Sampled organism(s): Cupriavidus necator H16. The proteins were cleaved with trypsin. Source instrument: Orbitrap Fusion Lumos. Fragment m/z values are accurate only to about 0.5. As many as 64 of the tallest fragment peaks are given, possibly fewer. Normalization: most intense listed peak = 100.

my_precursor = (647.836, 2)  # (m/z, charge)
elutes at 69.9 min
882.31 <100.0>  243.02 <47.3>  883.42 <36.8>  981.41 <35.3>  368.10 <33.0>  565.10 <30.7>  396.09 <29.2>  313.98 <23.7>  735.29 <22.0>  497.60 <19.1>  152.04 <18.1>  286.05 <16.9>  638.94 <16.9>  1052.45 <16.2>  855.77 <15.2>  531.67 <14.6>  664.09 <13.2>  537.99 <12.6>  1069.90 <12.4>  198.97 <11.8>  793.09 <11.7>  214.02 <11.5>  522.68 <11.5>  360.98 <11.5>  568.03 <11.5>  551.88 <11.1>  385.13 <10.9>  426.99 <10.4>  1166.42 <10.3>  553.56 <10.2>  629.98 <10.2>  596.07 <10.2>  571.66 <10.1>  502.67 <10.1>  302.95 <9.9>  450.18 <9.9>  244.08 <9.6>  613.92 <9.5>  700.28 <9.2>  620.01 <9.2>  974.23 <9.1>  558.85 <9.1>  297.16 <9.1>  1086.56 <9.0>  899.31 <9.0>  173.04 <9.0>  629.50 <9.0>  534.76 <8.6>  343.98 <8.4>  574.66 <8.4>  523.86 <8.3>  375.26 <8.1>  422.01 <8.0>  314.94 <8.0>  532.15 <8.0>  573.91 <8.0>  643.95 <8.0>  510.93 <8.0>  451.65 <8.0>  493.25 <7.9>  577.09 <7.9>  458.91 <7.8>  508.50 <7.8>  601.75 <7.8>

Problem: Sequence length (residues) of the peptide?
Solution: Residue count: 13.

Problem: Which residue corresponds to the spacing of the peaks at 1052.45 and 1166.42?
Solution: The two peaks differ by 113.97; this matches asparagine (N), residue mass 114.04.

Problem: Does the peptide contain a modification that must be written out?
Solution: No, none to report.

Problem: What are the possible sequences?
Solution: AGNAVFAVTDTTK
Confidence in the match: 98%

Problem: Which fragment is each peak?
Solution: 243.02 b3, 286.05 a4, 313.98 b4, 368.10 y7++, 385.13 a5, 396.09 b5-NH3, 532.15 a6, 565.10 y5, 638.94 parent-H2O++, 664.09 y6, 735.29 y7, 882.31 y8, 883.42 y8 isotope, 981.41 y9, 1052.45 y10, 1166.42 y11

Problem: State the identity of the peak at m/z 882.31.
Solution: Assignment for m/z 882.31: y8, i.e. the last 8 residues (FAVTDTTK), charge 1+.